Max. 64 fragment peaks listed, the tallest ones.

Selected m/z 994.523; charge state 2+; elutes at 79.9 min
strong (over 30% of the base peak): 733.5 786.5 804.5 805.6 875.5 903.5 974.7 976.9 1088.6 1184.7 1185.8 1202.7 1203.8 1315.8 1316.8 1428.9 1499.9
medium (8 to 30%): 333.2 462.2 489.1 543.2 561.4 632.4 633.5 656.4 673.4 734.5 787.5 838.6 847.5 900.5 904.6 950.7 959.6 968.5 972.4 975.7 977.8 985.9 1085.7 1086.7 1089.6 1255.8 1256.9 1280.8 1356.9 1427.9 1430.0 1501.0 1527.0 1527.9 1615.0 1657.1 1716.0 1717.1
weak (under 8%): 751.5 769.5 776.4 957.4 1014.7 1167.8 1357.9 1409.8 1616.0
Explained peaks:
y(3) +TGR	333.2
y(4) +E	462.2
y(5) +V	561.4
y(6) +A	632.4
y(7) +T	733.5
y(8) +A	804.5
y(9) +V	903.5
y(10) +A	974.7
y(11) +N	1088.6
y(12) +N	1202.7
y(13) +L	1315.8
y(14) +L	1428.9
y(15) +A	1499.9
y(16) +D	1615.0
y(17) +T	1716.0
b(6)	673.4
b(7) +L	786.5
b(8) +N	900.5
b(9) +N	1014.7
b(10) +A	1085.7
b(11) +V	1184.7
b(12) +A	1255.8
b(13) +T	1356.9
b(14) +A	1427.9
b(15) +V	1527.0
y(10)-NH3	957.4
b(5)-NH3	543.2
b(6)-NH3	656.4
b(7)-NH3	769.5
b(11)-NH3	1167.8
b(14)-H2O	1409.8
parent-H2O²⁺	985.9
y(6) isotope	633.5
y(7) isotope	734.5
b(7) isotope	787.5
y(8) isotope	805.6
y(9) isotope	904.6
y(10) isotope	975.7
b(10) isotope	1086.7
y(11) isotope	1089.6
b(11) isotope	1185.8
y(12) isotope	1203.8
b(12) isotope	1256.9
y(13) isotope	1316.8
b(13) isotope	1357.9
y(14) isotope	1430.0
y(15) isotope	1501.0
b(15) isotope	1527.9
y(16) isotope	1616.0
y(17) isotope	1717.1
Rank 1: (+57.02)-KSTDALLNNAVATAVETGR
Estimated confidence: low, 50%
Competing matches: K(+57.02)STDALLNNAVATAVETGR, very low, 20%; another sequence or form, very low, 30%
The fragments leave the site open.
Neutral mass: 1987.031 Da

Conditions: Species of origin: Staphylococcus aureus subsp. aureus str. Newman. Experimental condition: strain: Newman; material: cells; medium: chemically defined medium without methionine; treatment: methionine addition after methionine deprivation; dose: 10 mM methionine; time: 240 min after methionine addition; method: Orbitrap Elite, label-free. The proteins were cleaved with trypsin. Acquired with CID fragmentation. Fragment masses are of low resolution, good to about 0.5 m/z.